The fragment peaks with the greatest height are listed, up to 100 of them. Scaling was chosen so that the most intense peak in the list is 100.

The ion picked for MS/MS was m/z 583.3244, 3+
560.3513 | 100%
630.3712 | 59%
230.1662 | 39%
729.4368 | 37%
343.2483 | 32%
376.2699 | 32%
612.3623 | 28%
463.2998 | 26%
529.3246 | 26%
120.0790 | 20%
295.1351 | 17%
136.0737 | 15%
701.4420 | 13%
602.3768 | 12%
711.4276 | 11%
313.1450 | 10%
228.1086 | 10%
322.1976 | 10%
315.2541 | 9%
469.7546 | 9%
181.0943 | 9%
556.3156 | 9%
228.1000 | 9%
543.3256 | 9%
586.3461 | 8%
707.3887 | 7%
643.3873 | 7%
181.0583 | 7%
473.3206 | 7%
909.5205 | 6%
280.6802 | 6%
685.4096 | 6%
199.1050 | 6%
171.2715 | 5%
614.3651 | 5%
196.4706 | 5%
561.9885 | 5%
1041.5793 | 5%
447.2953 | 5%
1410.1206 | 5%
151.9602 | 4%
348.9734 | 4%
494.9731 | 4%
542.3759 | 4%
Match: (tmt)-LWTVPTNM(ox)PSK(tmt) (99%)
Mods: a TMT 6/10/11-plex tag on the N-terminus, oxidation on M8 and a TMT 6/10/11-plex tag on K11
Formula: C74[13C]8H132N16[15N]2O21S
Precursor error: -13.2 ppm
From protein: Oligodendrocyte-myelin glycoprotein (Omg, Q63912)
Location: 158-168
Peak identities: y1 = 376.2699 | y2 = 463.2998 | y3 = 560.3513 | y3 2+ = 280.6802 | y4 = 707.3887 | b1 = 343.2483 | b2 = 529.3246 | b3 = 630.3712 | b4 = 729.4368 | b7 = 1041.5793 | y3-NH3 = 543.3256 | y4-CH4SO = 643.3873 | b3-H2O = 612.3623 | b4-H2O = 711.4276 | b6-H2O = 909.5205 | a1 = 315.2541 | a3 = 602.3768 | a4 = 701.4420 | parent-CH4SO 3+ = 561.9885 | internal PT-H2O = 181.0943 | internal PT = 199.1050 | internal PTN-H2O = 295.1351 | internal PTN = 313.1450 | whole tag = 230.1662

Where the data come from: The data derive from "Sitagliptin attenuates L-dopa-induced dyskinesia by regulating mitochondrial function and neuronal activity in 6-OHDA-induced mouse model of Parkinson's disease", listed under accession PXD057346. In terms of species, the sample is from Mus musculus. The sample: run type: fraction series; material: striatum; mixed conditions: vehicle + L-dopa and sitagliptin + L-dopa; fraction: fraction 05. Proteolytic enzyme: trypsin. Spectra from Orbitrap Exploris 240, fragmentation method HCD.